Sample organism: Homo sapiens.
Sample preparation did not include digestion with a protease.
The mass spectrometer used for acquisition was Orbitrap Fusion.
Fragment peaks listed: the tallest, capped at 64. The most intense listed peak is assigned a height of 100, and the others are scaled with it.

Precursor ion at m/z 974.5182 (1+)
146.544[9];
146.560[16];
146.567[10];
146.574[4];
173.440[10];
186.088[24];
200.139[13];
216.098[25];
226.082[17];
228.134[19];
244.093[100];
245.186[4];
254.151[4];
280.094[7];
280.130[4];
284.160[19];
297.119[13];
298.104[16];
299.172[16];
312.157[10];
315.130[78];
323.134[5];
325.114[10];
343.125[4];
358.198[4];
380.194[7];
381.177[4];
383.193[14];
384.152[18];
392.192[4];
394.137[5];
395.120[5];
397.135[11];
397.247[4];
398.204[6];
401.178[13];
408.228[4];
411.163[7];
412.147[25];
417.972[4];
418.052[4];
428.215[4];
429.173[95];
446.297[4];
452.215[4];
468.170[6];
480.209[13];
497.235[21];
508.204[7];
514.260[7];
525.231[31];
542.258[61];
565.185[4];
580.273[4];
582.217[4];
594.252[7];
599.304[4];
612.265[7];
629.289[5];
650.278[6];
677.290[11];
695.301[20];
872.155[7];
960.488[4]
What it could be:
#1 NEANISTLL 0.99
PTMs: none
Elemental formula: C41H71N11O16
Calculated mass: 973.5080 Da
Precursor error: +3.0 ppm
Explained intensity: 58%
Bonds covered: 6 of 8
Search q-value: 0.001
Precursor neutral mass: 973.511 Da
Identified fragments: 186.09 -> int. AN, 200.14 -> int. NI-CO, 216.10 -> a(2), 228.13 -> int. NI, 244.09 -> b(2), 245.19 -> y(2), 299.17 -> int. ANI, 315.13 -> b(3), 401.18 -> a(4), 411.16 -> b(4)-H2O, 412.15 -> b(4)-NH3, 428.22 -> int. EANI, 429.17 -> b(4), 514.26 -> a(5), 525.23 -> b(5)-NH3, 542.26 -> b(5), 612.27 -> b(6)-NH3, 629.29 -> b(6)